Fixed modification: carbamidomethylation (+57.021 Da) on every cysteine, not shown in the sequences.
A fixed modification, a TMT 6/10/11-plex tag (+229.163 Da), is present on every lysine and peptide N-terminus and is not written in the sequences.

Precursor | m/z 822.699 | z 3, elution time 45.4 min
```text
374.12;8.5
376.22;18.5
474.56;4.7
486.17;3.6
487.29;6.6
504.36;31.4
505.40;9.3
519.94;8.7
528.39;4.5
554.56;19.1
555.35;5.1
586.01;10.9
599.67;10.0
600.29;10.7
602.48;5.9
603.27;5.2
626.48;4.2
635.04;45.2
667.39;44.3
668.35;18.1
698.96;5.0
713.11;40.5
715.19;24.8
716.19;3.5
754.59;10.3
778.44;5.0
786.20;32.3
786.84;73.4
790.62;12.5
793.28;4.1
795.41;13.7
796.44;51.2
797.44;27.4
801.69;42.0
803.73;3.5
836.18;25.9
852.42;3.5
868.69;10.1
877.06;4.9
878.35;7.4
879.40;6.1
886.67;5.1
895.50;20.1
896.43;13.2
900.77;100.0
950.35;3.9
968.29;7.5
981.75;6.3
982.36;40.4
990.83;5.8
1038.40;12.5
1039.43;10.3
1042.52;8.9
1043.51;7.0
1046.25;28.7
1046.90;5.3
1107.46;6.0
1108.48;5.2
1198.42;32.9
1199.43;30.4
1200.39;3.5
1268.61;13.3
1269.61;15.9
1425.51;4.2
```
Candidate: GHMCYCCPEM[+15.9949]VEYQK
P(correct): 99%
Formula: C98[13C]8H162N24[15N]2O31S5; Theoretical neutral mass: 2465.0712 Da; Explained intensity: 68%; Cleavages seen: 9 of 14; Source protein: Pogo transposable element with ZNF domain (POGZ, Q7Z3K3); Position in protein: 392-406; Stretches of unproven order: G1-Y5, P8-E9
Identified fragments:
376.22,y1
504.36,y2
667.39,y3
796.44,y4
895.50,y5
1042.52,y6
1268.61,y8
635.04,y8²⁺
878.35,b5
1038.40,b6
519.94,b6²⁺
1198.42,b7
599.67,b7²⁺
713.11,b9²⁺
786.20,b10²⁺
836.18,b11²⁺
900.77,b12²⁺
982.36,b13²⁺
1046.25,b14²⁺
487.29,y2-NH3
778.44,y4-H2O
715.19,b4 or y9²⁺
505.40,y2 13C
668.35,y3 13C
797.44,y4 13C
896.43,y5 13C
1039.43,b6 13C
1043.51,y6 13C
1199.43,b7 13C

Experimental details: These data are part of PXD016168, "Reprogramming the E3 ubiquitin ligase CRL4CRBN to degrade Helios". Material from Homo sapiens was analysed. The proteins were cleaved with trypsin. Fragmentation: CID; instrument: Orbitrap Fusion Lumos. The fragment scans are low resolution (about ±0.5 m/z).